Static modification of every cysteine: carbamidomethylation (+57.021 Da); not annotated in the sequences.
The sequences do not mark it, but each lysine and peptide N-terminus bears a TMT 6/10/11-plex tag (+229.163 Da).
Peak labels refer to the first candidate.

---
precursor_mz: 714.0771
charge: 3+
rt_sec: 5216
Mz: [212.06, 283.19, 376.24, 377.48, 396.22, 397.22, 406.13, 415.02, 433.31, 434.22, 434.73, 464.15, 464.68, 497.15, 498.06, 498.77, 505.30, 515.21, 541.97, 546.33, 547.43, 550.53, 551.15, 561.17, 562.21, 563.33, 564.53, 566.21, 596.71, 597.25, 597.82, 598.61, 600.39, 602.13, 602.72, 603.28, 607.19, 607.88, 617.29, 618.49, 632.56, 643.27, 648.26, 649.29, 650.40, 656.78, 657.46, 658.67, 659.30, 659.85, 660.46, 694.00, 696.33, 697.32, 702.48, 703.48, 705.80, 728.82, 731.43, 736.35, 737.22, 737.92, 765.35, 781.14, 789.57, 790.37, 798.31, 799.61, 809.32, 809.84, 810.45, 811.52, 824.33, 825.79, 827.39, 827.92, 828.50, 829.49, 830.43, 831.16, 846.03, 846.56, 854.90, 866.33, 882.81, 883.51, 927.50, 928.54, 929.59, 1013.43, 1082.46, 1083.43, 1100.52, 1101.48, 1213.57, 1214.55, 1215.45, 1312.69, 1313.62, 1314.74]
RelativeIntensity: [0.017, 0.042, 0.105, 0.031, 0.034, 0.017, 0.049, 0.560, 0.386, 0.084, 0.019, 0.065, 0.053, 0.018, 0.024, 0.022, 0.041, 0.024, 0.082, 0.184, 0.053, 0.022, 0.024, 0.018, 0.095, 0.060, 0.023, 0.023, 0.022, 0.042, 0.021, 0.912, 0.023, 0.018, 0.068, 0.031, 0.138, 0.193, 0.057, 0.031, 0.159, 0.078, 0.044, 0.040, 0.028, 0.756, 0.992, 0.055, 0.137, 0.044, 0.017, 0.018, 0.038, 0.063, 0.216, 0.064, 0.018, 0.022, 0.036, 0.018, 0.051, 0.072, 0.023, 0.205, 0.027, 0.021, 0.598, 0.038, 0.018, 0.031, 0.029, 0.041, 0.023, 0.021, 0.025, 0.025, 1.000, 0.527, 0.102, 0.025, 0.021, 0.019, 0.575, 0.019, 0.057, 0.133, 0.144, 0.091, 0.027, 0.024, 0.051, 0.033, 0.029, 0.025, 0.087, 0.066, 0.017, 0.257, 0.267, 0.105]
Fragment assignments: [(376.24, "y1 +K"), (433.31, "y2 +G"), (546.33, "y3 +L"), (731.43, "y5 +NA"), (828.50, "y6 +P"), (415.02, "y6++"), (927.50, "y7 +V"), (515.21, "b3 +DGI"), (765.35, "b5 +SY"), (1013.43, "b7 +TF"), (1100.52, "b8 +S"), (1213.57, "b9 +I"), (607.19, "b9++"), (1312.69, "b10 +V"), (656.78, "b10++"), (798.31, "b13++ +PNA"), (854.90, "b14++ +L"), (600.39, "y4-NH3"), (810.45, "y6-H2O"), (541.97, "b8-H2O++"), (598.61, "b9-H2O++"), (434.22, "y2 isotope"), (547.43, "y3 isotope"), (829.49, "y6 isotope"), (928.54, "y7 isotope"), (1101.48, "b8 isotope"), (1214.55, "b9 isotope"), (1313.62, "b10 isotope")]
Peptide call: DGISYTFSIVPNALGK (0.99)
Elemental formula: C93[13C]8H160N20[15N]2O28
Calculated monoisotopic mass: 2139.1982 Da
Bond coverage: 10 of 15
Order taken from the database: D1-I3, S4-Y5, T6-F7, N12-A13

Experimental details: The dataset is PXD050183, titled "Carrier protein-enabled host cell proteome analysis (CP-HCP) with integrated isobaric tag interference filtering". The biological material was derived from Escherichia coli. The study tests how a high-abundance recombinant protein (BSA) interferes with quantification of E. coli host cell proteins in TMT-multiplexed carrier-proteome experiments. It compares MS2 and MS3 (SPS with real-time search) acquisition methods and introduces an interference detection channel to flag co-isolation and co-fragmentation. Experimental condition: strain: DH5-alpha; material: cell lysate digest; medium: LB broth. Enzymatic digestion was performed using trypsin. Mass spectrometer Orbitrap Fusion, fragmentation CID. Fragment m/z values are accurate only to about 0.5.